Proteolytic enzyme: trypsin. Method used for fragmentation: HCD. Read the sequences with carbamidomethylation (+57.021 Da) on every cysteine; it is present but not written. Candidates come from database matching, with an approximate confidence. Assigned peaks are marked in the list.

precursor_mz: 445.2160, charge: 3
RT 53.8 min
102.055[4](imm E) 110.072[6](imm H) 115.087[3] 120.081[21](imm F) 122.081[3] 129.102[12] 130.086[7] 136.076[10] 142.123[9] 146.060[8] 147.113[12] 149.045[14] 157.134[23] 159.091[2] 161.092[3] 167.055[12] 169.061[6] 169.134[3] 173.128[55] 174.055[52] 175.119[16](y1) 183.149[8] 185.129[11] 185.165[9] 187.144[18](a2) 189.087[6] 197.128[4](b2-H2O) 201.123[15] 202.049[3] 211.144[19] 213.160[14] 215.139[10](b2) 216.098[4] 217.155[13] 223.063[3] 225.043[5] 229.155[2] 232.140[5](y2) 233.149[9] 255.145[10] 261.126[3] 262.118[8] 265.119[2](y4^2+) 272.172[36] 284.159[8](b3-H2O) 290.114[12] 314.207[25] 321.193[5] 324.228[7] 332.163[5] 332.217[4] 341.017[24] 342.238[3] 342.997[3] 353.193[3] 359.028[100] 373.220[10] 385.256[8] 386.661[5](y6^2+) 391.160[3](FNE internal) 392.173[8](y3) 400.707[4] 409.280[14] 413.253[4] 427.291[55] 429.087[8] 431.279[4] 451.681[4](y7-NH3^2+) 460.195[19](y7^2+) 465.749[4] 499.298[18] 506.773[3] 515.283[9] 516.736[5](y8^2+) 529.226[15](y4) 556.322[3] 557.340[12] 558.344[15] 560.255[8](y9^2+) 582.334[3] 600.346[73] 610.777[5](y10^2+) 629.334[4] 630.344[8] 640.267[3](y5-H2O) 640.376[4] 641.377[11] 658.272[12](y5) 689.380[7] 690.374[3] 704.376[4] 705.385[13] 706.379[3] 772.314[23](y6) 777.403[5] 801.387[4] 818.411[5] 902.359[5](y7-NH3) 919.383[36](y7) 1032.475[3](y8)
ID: ITSIFNEHCGR
Estimated confidence: secure, 99%
Mods: only the fixed ones; Mass error: +1.3 ppm; Backbone bonds with an ion: 10 of 10; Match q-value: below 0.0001; Neutral mass: 1332.626 Da; Order taken from the database: none